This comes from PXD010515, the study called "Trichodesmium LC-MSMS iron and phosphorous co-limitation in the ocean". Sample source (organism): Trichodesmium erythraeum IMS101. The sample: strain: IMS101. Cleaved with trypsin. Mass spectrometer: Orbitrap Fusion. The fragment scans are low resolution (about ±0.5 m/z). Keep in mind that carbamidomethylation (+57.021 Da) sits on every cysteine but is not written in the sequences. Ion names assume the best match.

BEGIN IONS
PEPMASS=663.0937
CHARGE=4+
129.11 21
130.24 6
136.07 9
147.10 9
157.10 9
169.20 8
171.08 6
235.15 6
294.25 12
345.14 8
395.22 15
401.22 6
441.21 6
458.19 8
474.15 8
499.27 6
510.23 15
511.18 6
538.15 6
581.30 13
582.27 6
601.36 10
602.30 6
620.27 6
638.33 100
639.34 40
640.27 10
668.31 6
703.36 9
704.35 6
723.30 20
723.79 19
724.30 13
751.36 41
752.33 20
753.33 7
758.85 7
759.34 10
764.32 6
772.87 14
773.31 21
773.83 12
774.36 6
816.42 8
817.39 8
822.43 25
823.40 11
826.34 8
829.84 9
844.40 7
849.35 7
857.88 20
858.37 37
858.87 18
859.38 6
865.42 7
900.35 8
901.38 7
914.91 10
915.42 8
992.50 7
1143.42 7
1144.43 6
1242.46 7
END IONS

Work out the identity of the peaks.
129.11 → y1-H2O
147.10 → y1
157.10 → b2-H2O
294.25 → y2
395.22 → y3
499.27 → b5
510.23 → y4
511.18 → y4+i
581.30 → y5
582.27 → y5+i
620.27 → y6-H2O
638.33 → y6
639.34 → y6+i
703.36 → b7
723.30 → b13^2
751.36 → y7
752.33 → y7+i
773.31 → b14^2
816.42 → b8
822.43 → y8
823.40 → y8+i
858.37 → b16^2
914.91 → b17^2
992.50 → y10

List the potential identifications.
SSKPVFGICM[Oxidation]GHQVLGLALGADTFK, firm

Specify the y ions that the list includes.
y1, y2, y3, y4, y5, y6, y7, y8 and y10.

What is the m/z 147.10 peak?
m/z 147.10, ion y1, the last residue (K), charge 1+.